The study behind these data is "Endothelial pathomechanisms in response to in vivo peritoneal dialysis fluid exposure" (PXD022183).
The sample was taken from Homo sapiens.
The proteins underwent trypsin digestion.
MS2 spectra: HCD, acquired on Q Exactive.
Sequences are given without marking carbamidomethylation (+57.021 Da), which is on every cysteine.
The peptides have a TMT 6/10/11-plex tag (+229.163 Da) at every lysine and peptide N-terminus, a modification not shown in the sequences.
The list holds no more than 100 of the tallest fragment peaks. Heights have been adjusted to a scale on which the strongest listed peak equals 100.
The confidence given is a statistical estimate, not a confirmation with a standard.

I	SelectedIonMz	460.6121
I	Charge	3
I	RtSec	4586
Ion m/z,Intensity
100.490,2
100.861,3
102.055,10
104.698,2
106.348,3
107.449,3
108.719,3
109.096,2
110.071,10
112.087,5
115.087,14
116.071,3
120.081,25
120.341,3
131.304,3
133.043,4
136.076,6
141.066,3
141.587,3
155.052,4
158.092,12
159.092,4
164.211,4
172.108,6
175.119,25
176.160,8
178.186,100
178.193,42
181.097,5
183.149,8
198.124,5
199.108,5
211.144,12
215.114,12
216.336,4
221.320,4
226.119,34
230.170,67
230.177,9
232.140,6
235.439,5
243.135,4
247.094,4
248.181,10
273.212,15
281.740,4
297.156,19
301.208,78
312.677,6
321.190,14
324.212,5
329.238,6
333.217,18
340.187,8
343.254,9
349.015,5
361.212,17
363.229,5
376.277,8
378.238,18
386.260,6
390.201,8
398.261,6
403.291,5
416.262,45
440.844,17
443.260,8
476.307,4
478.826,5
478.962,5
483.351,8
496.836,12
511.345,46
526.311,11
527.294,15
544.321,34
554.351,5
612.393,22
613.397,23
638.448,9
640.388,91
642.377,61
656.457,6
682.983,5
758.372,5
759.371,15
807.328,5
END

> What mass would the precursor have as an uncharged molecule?
M = (m/z − 1.00728) × 3 = 1378.814 Da.

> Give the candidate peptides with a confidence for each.
APLEVPQALGR
Posterior probability: 0.99

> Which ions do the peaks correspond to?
{"102.055": "imm. E", "112.087": "imm. R-NH3", "158.092": "y1-NH3+", "175.119": "y1+", "215.114": "y2-NH3+", "230.170": "tag ion", "232.140": "y2+", "273.212": "a1+", "297.156": "int PQA", "301.208": "b1+", "312.677": "y6-NH3++", "321.190": "y6++", "340.187": "int PLE", "398.261": "b2+", "416.262": "y4+", "483.351": "a3+", "511.345": "b3+", "527.294": "y5-NH3+", "544.321": "y5+", "612.393": "a4+", "640.388": "b4+"}

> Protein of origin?
Chondroitin sulfate proteoglycan 4 (CSPG4, Q6UVK1), residues 1948 to 1958.

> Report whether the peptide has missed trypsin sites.
Missed cleavages: none.

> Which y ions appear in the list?
y1, y2, y4, y5 and y6.

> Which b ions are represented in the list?
b1, b2, b3 and b4.